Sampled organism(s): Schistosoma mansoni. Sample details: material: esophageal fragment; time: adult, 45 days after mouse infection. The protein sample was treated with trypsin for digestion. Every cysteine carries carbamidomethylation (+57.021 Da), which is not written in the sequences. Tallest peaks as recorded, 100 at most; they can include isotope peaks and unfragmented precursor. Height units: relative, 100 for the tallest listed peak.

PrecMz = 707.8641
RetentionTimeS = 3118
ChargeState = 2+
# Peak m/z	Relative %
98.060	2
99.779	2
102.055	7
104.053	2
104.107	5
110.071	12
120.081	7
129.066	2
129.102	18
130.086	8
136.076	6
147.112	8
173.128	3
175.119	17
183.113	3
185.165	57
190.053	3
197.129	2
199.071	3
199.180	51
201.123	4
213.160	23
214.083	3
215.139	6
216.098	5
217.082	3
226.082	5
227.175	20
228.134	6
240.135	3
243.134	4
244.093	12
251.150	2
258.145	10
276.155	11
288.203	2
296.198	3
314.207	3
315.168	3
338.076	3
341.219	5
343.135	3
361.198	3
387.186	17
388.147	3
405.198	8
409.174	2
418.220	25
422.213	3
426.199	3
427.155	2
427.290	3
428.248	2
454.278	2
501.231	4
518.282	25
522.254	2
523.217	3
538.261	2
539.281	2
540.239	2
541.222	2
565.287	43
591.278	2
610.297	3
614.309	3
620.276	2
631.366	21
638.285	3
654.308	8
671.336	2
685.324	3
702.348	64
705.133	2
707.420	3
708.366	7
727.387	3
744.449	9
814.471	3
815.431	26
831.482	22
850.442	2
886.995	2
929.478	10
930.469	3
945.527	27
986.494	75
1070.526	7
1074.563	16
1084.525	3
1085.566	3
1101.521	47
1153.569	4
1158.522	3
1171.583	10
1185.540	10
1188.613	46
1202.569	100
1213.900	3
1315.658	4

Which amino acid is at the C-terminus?
Arginine, i.e. R.

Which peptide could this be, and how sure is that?
VLTDGNLHFGWR - very strong, 99%

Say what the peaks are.
y1: 175.119
y2: 361.198
y3: 418.220
y4: 565.287
y5: 702.348
y6: 815.431
y7: 929.478
y8: 986.494
y9: 1101.521
y10: 1202.569
y11: 1315.658
b2: 213.160
b3: 314.207
b8: 850.442
y5-17: 685.324
y10-17: 1185.540
b3-18: 296.198
a2: 185.165
internal LT-18: 197.129
internal TD-18: 199.071
internal LT: 215.139
internal TD: 217.082
internal NL: 228.134
internal LH: 251.150
internal LTDG: 387.186
internal TDGN: 388.147
internal GNLH: 422.213
imm H: 110.071
imm F: 120.081
Likely also present: LLNENSLLLEEK, charge 2, m/z 707.89; its peaks: y1 147.112, b2 227.175, y2 276.155, b3 341.219, y3 405.198, y4 518.282, y5 631.366, b6 671.336, y6 744.449, y7 831.482, y8 945.527, y9 1074.563, y10 1188.613